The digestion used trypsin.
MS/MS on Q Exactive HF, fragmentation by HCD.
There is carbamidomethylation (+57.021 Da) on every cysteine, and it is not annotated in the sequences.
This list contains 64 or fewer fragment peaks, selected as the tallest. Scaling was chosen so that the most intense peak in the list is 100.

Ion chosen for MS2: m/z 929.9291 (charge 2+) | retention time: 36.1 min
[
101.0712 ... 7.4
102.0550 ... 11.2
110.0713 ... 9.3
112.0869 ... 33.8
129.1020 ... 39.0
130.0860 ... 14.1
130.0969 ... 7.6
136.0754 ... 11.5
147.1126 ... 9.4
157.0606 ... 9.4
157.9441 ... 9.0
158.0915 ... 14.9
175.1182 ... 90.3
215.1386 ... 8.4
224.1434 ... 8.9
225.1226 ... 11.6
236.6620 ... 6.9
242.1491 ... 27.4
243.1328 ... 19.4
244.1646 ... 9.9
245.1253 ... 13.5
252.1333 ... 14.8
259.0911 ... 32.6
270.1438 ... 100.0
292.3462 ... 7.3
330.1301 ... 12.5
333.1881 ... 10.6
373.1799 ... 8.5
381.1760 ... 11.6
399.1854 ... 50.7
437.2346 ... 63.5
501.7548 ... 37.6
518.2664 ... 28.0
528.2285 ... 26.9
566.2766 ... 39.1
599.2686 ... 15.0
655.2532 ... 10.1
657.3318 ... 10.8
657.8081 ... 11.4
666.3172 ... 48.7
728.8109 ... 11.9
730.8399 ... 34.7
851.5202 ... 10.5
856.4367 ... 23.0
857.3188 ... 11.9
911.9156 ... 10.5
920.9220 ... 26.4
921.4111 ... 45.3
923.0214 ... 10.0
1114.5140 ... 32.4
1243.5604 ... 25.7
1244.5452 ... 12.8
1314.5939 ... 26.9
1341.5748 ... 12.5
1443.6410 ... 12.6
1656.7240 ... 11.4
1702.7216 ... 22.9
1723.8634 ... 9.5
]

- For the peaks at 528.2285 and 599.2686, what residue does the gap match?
  The gap amounts to 71.0401; the matching residue is alanine (A) at residue mass 71.0371.

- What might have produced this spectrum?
  (fo)-QLEEAEEEAQRANASR (0.90)

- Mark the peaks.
  b2 at 270.1438, y1 at 175.1182, y8++ at 437.2346, b3 at 399.1854, y12++ at 666.3172, prec-NH3++ at 921.4111, y10++ at 566.2766, y9++ at 501.7548, y13++ at 730.8399, Imm-R-NH3 at 112.0869, internal-EE at 259.0911, y10-NH3 at 1114.5140, y5 at 518.2664, a2 at 242.1491, y12-NH3 at 1314.5939, b4 at 528.2285, prec-H2O++ at 920.9220, y11-NH3 at 1243.5604, y8-NH3 at 856.4367, internal-LE at 243.1328, b5 at 599.2686, y1-NH3 at 158.0915, b2-H2O at 252.1333, y2-NH3 at 245.1253, y13-NH3 at 1443.6410, internal-EEA at 330.1301, b11 at 1341.5748, internal-LE-H2O at 225.1226, b3-H2O at 381.1760, y12-NH3++ at 657.8081, Imm-E at 102.0550, y3 at 333.1881, b1 at 157.0606, internal-LE-CO at 215.1386, Imm-Q at 101.0712